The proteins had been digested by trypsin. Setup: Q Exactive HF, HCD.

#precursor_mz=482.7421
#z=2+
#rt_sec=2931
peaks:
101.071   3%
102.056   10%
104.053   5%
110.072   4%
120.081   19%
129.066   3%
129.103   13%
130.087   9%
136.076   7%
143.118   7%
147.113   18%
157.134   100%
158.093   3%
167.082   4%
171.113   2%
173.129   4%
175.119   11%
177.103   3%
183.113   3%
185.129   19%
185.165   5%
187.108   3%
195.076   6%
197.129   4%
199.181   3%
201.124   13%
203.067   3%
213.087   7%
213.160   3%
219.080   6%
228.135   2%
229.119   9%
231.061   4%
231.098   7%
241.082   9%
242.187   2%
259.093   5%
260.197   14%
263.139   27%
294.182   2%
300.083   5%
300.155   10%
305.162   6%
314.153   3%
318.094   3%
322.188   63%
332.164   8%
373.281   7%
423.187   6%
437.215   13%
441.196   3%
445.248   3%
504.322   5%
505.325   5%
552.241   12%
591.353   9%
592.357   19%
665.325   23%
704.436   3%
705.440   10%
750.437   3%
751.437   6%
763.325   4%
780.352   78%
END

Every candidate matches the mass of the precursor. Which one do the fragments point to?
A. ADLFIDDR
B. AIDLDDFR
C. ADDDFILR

Answer: B, AIDLDDFR. How many b and y ions match? 3 for A, 8 for B and 1 for C.

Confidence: 99%
Annotated peaks: F immonium at 120.081, a2 at 157.134, y1-NH3 at 158.093, y1 at 175.119, b2 at 185.129, int ID-CO at 201.124, int DD-CO at 203.067, int ID at 229.119, int DD at 231.061, b3 at 300.155, y2-NH3 at 305.162, y2 at 322.188, y3 at 437.215, y4 at 552.241, y5 at 665.325, y6-NH3 at 763.325, y6 at 780.352